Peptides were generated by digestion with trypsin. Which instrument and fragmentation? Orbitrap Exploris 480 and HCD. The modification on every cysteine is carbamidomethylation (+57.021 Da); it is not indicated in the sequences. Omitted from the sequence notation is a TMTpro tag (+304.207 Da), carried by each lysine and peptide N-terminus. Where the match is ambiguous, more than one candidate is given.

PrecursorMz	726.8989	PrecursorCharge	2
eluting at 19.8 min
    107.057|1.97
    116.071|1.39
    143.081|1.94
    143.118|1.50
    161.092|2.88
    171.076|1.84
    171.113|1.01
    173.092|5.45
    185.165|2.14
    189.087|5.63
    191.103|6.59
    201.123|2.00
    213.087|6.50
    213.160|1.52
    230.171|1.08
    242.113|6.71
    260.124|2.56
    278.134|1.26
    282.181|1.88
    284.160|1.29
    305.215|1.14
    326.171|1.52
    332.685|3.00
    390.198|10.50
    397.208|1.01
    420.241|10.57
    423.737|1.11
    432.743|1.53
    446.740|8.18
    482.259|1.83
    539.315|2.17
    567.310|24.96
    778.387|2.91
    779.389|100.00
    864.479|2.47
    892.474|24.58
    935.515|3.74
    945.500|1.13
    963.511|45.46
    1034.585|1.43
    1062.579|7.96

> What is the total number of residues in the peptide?
11 residues long.

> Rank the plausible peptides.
{"DFPDLAVLSTA": "very high"}

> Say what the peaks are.
mz,ion
191.103,y2
278.134,y3
420.241,b1
567.310,b2
779.389,b4
892.474,b5
963.511,b6
1062.579,b7
173.092,y2-18
260.124,y3-18
945.500,b6-18
539.315,a2
864.479,a5
935.515,a6
1034.585,a7
143.118,internal AV-28
161.092,internal ST-28
171.076,internal ST-18
171.113,internal AV
185.165,internal VL-28
189.087,internal ST
201.123,internal LS
213.087,internal PD
213.160,internal VL
326.171,internal PDL
397.208,internal PDLA
305.215,cleaved tag

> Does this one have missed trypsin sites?
No.